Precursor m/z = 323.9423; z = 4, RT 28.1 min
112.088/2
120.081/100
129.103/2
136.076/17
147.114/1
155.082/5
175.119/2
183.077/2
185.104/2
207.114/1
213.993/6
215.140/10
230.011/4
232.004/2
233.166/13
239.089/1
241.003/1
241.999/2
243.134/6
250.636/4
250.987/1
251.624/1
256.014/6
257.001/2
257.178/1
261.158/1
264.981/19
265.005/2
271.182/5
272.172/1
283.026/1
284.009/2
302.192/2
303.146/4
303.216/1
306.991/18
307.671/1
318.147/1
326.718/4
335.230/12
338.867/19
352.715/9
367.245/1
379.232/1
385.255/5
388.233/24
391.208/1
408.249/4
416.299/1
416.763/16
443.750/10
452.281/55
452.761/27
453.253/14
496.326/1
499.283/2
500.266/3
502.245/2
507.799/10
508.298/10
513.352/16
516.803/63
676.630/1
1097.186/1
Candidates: {"FLEAYRPIRK": "very strong"}
Calculated mass: 1291.7401 Da | Precursor mass error: +0.0 ppm | Share of listed intensity explained: 61% | From protein: Transitional endoplasmic reticulum ATPase (VCP, P55072) | Location: 139-148 | Species: Homo sapiens | Neutral mass: 1291.740 Da | Order taken from the database: F1-L2
Peak assignments: 120.081 (imm(F)) | 516.803 (y8++) | 452.281 (y7++) | 136.076 (imm(Y)) | 416.763 (y6++) | 513.352 (y4+) | 233.166 (a2+) | 335.230 (y5++) | 508.298 (y8-H2O++ isotope) | 215.140 (int. LE-CO) | 507.799 (y8-H2O++) | 243.134 (int. LE) | 326.718 (y5-NH3++) | 408.249 (y6-NH3++) | 129.103 (y1-H2O+) | 112.088 (imm(R-NH3)) | 496.326 (y4-NH3+) | 416.299 (y3+) | 261.158 (b2+) | 257.178 (y4++) | 367.245 (int. RPI) | 147.114 (y1+) | 391.208 (int. AYR) | 303.216 (y2+)

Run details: Sample source (organism): Homo sapiens. Peptides were fragmented with HCD.